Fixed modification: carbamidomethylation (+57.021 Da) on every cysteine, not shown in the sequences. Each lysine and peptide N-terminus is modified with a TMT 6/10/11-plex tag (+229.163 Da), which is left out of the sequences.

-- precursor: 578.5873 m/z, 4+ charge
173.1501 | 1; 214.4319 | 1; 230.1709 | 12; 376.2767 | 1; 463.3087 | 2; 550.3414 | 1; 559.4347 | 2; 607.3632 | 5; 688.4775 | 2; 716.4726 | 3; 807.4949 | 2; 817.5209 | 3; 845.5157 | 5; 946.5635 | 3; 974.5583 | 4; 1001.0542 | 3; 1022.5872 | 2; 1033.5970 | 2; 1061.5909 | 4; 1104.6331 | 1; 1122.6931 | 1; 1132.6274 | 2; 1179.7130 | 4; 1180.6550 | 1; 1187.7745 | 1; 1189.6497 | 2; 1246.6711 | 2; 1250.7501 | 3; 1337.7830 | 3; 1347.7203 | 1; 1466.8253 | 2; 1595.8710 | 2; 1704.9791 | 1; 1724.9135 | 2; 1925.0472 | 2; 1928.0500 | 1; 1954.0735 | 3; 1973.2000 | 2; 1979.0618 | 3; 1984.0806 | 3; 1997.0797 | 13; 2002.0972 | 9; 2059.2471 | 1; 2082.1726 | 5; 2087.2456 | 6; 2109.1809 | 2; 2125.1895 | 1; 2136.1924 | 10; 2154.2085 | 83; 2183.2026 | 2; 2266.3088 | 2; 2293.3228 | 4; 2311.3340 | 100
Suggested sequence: KEEESAGGTKGSSK
How sure: 99%
Elemental formula: C87[13C]16H175N21[15N]4O33
Calculated mass: 2310.3202 Da
Precursor error: -0.1 ppm
Matched intensity: 51%
Bonds covered: 13 of 13
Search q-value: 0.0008
From protein: NEDD8-conjugating enzyme Ubc12 (UBE2M, P61081)
Protein positions: 12-25
Species: Homo sapiens
Residues the ladder does not order: none
Interpreted peaks:
  376.2767 y1
  463.3087 y2
  550.3414 y3
  607.3632 y4
  1122.6931 y7
  1179.7130 y8
  1250.7501 y9
  1337.7830 y10
  1466.8253 y11
  1595.8710 y12
  1724.9135 y13
  716.4726 b2
  845.5157 b3
  974.5583 b4
  1061.5909 b5
  1132.6274 b6
  1189.6497 b7
  1246.6711 b8
  1347.7203 b9
  1704.9791 b10
  559.4347 a1
  688.4775 a2
  817.5209 a3
  946.5635 a4
  1033.5970 a5
  1104.6331 a6
  2311.3340 parent
  230.1709 tag ion

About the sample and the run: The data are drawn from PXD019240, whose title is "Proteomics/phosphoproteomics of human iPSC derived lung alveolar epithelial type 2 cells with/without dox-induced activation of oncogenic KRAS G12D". Origin (species): Homo sapiens. Sample conditions: strain: iPSC line with NKX2-1 GFP and SFTPC tdTomato reporters; material: iPSC-derived alveolar epithelial type 2 cells; genotype: doxycycline-inducible KRAS G12D in AAVS1; extract: whole proteome; tmt mix: doxycycline vs vehicle. Peptides were produced with trypsin as the protease. The peptides were measured on Q Exactive HF-X. These are deconvoluted peaks, so an ion of higher charge, the precursor included, can appear at its 1+ m/z.